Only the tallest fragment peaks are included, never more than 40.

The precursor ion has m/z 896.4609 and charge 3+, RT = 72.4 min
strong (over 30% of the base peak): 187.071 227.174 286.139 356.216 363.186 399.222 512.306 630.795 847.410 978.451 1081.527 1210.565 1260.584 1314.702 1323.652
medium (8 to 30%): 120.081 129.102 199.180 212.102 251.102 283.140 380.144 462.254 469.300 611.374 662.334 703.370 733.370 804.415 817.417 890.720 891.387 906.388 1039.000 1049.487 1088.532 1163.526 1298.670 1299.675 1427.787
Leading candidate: DAVLLVFANKQDLPNAMNAAEVTDK
Match probability: 0.99
Also possible: nothing close
Modified residues: none | Mass error: -1.0 ppm | Bonds covered: 15 of 24 | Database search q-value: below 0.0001 | Protein: ADP-ribosylation factor (LOC116301791, A0A6P8IJ18) | Protein positions: 118-142 | Precursor neutral mass: 2686.361 Da | Stretches of unproven order: D1-A2, F7-D12, A20-E21, T23-K25
Fragment ions:
- F immonium, 120.081
- y1-18, 129.102
- b2, 187.071
- internal LL-28, 199.180
- internal PN, 212.102
- internal LL, 227.174
- internal PNA, 283.140
- b3, 286.139
- y3, 363.186
- b4, 399.222
- y4, 462.254
- b5, 512.306
- b6, 611.374
- y12^2+, 630.795
- y6, 662.334
- y7, 733.370
- y8, 847.410
- y9, 978.451
- y19^2+, 1039.000
- y10, 1049.487
- y20^2+, 1088.532
- y11, 1163.526
- y12, 1260.584
- b12, 1314.702
- b13, 1427.787

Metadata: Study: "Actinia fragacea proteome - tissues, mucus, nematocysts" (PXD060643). The origin of the sample is Actinia fragacea. Sample details: material: nematocysts; extract: SDT buffer protein extract, trypsin digest. Proteins were proteolysed with trypsin. These spectra were measured on Q Exactive HF.